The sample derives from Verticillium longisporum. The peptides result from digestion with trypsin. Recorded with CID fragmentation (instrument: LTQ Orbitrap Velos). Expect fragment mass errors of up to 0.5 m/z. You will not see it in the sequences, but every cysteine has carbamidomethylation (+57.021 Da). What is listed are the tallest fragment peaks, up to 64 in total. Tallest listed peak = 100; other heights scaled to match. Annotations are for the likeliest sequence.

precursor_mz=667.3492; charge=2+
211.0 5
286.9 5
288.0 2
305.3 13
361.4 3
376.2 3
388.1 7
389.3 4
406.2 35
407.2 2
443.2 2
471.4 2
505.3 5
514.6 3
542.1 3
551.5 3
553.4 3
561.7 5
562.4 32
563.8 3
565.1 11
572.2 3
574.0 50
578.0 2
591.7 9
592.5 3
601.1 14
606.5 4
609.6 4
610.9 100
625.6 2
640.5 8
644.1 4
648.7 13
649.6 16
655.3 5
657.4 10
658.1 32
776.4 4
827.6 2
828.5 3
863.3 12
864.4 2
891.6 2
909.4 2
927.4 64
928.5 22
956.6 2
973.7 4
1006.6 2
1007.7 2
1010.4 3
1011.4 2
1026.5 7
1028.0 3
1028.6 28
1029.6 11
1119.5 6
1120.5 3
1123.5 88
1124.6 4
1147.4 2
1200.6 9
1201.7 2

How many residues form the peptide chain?
Peptide length = 11 residues.

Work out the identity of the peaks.
211.0 b2+
443.2 a4+
471.4 b4+
562.4 y9++
610.9 y10++
657.4 y5-H2O+
658.1 precursor-H2O++
776.4 y6+
863.3 y7+
864.4 y7+ M+1
1026.5 y8+
1123.5 y9+
1124.6 y9+ M+1

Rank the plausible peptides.
LPPYSTNSIWR - secure

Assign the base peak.
The ion at m/z 610.9 is y10++, corresponding to the last 10 residues (PPYSTNSIWR), charge 2+.

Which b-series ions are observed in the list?
b2 and b4.